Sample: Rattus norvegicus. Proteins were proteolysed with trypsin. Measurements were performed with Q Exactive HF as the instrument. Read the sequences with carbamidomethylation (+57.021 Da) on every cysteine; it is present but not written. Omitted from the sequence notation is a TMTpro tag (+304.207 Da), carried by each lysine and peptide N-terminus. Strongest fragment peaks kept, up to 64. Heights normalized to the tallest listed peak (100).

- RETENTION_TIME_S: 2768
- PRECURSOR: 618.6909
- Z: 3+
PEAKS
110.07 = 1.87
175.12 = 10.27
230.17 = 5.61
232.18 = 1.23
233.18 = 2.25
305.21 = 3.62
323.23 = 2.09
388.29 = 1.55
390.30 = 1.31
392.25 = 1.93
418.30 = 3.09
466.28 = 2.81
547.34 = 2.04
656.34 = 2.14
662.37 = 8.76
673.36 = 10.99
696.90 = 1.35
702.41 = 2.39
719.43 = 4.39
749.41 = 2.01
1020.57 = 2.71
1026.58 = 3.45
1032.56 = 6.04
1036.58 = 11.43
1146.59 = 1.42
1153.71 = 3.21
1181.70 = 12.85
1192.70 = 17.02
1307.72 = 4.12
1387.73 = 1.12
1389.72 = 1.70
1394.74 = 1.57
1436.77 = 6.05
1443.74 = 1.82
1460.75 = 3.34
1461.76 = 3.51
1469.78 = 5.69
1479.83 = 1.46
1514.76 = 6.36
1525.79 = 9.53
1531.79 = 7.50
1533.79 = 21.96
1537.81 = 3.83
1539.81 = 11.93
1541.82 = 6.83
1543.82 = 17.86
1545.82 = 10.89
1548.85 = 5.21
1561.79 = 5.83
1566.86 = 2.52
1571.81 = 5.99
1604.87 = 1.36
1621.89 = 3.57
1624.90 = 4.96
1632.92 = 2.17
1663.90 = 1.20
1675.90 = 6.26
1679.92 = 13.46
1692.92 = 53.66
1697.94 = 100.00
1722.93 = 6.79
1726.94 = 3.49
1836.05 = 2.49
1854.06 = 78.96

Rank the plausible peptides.
LEDSKPNSSLR
Assignment confidence: firm

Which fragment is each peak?
p at 1854.06, y8 at 1192.70, b5 at 1181.70, y6 at 673.36, y1 at 175.12, b3 at 662.37, y10 at 1436.77, b9-H2O at 1548.85, y9 at 1307.72, whole tag at 305.21, a5 at 1153.71, b1 at 418.30, b9 at 1566.86, y6-NH3 at 656.34, b2 at 547.34, b4 at 749.41, b8 at 1479.83, b7 2+ at 696.90, a1 at 390.30
Likely co-fragmented peptide: SPFNGPTEPRPPPR (3+, m/z 618.34): y4 at 466.28, y6 at 719.43, b10 at 1387.73, y13 at 1461.76